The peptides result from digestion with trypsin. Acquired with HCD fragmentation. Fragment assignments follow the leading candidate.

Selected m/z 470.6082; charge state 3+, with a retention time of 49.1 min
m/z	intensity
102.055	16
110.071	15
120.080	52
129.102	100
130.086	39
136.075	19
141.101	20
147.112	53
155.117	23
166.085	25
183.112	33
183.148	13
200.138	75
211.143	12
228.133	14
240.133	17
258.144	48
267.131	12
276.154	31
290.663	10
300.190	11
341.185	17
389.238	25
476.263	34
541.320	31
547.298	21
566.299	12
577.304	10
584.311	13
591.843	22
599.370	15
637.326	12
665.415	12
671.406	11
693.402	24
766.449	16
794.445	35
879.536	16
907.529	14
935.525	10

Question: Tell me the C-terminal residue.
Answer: That is lysine (K).

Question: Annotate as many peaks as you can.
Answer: 147.112 (y1 +K) | 276.154 (y2 +E) | 389.238 (y3 +I) | 599.370 (y5 +PI) | 300.190 (y5++) | 541.320 (y10++) | 591.843 (y11++ +T) | 228.133 (b2 +NL) | 129.102 (y1-H2O) | 130.086 (y1-NH3) | 258.144 (y2-H2O) | 200.138 (a2) | 102.055 (immonium E)

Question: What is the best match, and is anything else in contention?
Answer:
  NLTPRAASPIIEK, very high

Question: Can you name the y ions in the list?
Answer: y1, y2, y3, y5, y10 and y11.

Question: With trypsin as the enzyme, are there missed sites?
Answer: Number missed: 1, directly after R5.

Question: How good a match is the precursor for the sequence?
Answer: With a calculated m/z of 470.6085, the error comes to -0.7 ppm.